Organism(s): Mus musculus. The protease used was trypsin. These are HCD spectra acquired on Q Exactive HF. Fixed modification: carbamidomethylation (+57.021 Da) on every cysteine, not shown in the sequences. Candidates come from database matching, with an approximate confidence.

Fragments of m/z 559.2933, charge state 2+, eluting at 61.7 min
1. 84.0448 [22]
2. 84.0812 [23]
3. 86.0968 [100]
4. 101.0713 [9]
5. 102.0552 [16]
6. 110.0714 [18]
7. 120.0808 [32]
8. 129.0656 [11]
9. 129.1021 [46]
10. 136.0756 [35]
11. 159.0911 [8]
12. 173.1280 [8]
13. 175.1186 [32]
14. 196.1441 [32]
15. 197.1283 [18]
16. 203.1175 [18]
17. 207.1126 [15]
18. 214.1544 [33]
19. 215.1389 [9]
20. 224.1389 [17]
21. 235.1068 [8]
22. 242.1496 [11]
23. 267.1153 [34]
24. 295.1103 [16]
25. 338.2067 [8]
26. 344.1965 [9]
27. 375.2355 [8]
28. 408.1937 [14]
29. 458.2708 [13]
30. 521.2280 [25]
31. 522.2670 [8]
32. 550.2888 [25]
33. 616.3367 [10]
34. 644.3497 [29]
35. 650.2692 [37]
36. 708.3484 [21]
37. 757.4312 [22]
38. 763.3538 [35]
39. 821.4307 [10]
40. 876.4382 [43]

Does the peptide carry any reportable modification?
No, there is none to report.

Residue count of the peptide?
Its length is 8 residues.

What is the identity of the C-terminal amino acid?
R, arginine.

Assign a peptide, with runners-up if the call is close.
- QILLEWCR	99%

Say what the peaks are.
86.0968 = immonium L/I; 876.4382 = y6+; 650.2692 = y4+; 763.3538 = y5+; 214.1544 = a2+; 175.1186 = y1+; 550.2888 = precursor-H2O++; 521.2280 = y3+; 84.0448 = immonium E-H2O; 224.1389 = b2-H2O+; 102.0552 = immonium E; 242.1496 = b2+; 101.0713 = a1+; 338.2067 = b3-NH3+; 159.0911 = immonium W
Probably co-isolated: M(ox)FLWM(ox)VTR [z=2] - 295.1103 = b2+; 375.2355 = y3+; 408.1937 = b3+; 522.2670 = y4+; 708.3484 = y5+; 821.4307 = y6+